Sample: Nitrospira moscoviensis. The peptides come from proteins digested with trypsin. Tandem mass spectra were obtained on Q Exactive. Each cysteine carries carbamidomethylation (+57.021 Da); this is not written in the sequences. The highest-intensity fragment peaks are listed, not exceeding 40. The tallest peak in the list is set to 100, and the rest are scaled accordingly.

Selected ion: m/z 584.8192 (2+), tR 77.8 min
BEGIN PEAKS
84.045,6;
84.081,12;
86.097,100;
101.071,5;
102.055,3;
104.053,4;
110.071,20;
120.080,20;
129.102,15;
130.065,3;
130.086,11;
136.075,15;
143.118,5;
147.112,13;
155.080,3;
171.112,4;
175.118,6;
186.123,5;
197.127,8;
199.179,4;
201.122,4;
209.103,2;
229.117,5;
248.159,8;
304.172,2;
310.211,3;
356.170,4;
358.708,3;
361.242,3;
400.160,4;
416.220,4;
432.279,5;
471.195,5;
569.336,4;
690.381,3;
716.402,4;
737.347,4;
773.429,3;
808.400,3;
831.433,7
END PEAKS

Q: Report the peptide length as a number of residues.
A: 10 residues in total.

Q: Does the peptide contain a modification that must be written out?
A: Yes. Present: cyclisation to pyroglutamate on the N-terminus.

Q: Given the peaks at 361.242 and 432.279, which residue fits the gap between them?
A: gap=71.037; residue=alanine (A); residue mass=71.037

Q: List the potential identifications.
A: [-17.0265]-QLIDFHALTK
Confidence: very high, 99%

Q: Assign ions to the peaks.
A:
86.10: imm(L/I)
120.08: imm(F)
110.07: imm(H)
129.10: y1-H2O
147.11: y1
84.08: imm(K-NH3)
130.09: y1-NH3
248.16: y2
197.13: a2
831.43: y7
84.05: a1
229.12: internal ID
471.20: internal DFHA
432.28: y4
101.07: imm(Q)
716.40: y6
400.16: internal DFH
569.34: y5
356.17: internal FHA
416.22: y7^2
201.12: internal ID-CO
808.40: b7
358.71: y6^2
310.21: a3
361.24: y3
209.10: internal HA

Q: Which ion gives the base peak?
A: The peak at m/z 86.097 is imm(L/I): the immonium ion of leucine or isoleucine.

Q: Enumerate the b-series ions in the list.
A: b7.

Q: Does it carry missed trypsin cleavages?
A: Missed sites: 0.